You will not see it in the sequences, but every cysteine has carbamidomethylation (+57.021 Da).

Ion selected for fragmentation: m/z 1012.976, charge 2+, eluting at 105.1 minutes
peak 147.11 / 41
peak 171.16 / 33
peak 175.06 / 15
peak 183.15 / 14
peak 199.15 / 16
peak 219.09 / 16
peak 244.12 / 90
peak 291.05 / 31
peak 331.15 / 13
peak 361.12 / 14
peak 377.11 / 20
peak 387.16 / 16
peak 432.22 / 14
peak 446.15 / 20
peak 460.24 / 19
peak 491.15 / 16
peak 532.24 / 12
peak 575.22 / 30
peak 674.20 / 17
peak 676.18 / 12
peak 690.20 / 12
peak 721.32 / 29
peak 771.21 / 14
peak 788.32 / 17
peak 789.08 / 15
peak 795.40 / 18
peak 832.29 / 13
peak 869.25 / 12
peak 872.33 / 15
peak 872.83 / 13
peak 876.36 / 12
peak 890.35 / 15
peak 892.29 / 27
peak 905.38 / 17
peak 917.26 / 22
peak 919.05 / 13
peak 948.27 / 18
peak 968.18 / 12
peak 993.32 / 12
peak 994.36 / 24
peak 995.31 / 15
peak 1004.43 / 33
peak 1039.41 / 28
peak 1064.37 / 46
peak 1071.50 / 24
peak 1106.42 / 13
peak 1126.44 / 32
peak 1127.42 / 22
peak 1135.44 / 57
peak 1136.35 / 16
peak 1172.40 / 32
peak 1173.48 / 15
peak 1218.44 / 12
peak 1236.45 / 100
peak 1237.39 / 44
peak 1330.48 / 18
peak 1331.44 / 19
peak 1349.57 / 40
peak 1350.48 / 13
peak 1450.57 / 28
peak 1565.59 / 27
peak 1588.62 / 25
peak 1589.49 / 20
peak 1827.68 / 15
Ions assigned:
y1: 147.11
y2: 244.12
y4: 446.15
y6: 674.20
y7: 788.32
y8: 917.26
y9: 1064.37
y10: 1135.44
y11: 1236.45
y12: 1349.57
y14: 1565.59
b2: 199.15
b5: 460.24
b7: 676.18
b9: 890.35
y11-H2O: 1218.44
y12-H2O: 1331.44
y16-H2O(2+): 876.36
b9-H2O: 872.33
a2: 171.16
a5: 432.22
y5 or b6: 575.22
y7-NH3 or b8-H2O: 771.21
y13 or b14: 1450.57
y10 iso1: 1136.35
y11 iso1: 1237.39
y12 iso1: 1350.48
Plausible peptides:
- VVGGFDTLTAM(+15.99)ENVESDPK (0.99)
Explained intensity: 53%
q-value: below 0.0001
From protein: RING-type E3 ubiquitin-protein ligase PPIL2 (Ppil2, Q9D787)
Organism: Mus musculus
Measured neutral mass: 2023.937 Da

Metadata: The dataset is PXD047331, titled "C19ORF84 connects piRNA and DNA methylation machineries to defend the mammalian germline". Taxon: Mus musculus. The enzyme used for digestion was trypsin. Fragmentation was carried out by HCD, with Orbitrap Fusion Lumos as the instrument. Low-resolution MS/MS; allow 0.5 m/z on fragment masses.